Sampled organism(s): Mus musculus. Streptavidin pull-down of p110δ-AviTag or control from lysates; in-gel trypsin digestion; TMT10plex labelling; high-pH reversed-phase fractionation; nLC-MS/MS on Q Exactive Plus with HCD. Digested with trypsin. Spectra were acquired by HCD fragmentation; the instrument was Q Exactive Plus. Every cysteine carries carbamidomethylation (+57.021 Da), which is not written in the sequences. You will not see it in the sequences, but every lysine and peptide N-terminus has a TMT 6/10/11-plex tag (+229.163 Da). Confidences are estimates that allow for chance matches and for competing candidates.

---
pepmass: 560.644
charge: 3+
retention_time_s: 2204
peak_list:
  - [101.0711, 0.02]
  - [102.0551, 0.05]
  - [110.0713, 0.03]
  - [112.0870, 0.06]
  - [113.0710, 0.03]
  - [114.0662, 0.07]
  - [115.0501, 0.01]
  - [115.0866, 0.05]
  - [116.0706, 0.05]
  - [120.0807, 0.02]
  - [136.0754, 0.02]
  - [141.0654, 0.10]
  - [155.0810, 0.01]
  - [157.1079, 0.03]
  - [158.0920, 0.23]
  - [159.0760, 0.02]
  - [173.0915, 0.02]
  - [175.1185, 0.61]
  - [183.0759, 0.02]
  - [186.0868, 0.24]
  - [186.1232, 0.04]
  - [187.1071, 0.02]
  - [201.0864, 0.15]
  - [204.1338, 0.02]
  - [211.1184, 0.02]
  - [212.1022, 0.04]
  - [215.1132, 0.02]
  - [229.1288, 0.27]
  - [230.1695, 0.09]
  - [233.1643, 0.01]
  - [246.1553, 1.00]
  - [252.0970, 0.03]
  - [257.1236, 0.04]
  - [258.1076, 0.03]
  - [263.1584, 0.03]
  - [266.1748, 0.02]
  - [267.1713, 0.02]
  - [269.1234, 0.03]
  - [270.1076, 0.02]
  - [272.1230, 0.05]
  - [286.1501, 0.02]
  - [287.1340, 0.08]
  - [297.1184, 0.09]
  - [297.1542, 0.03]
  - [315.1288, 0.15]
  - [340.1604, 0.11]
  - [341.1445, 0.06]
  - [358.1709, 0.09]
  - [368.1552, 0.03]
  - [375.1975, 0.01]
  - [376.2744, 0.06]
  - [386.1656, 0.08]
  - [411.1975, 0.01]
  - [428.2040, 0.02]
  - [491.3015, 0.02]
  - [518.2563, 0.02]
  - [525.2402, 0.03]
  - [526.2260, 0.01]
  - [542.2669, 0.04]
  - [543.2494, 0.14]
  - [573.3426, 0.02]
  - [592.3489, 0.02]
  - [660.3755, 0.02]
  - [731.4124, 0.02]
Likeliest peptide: TIESATQQTDK
Estimated confidence: 98%
Not ruled out: n/a
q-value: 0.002
Protein match: Signal recognition particle subunit SRP72 (Srp72, F8VQC1)
Protein positions: 100-110
Protein's organism: Mus musculus
Stretches of unproven order: T1-E3, T6-Q8
Peaks accounted for: 246.1553 y2²⁺, 340.1604 internal TQQ-H2O, 358.1709 internal TQQ, 230.1695 tag ion, 376.2744 y1, 102.0551 immonium E, 101.0711 immonium Q, 573.3426 b3, 660.3755 b4, 731.4124 b5, 592.3489 y3, 491.3015 y2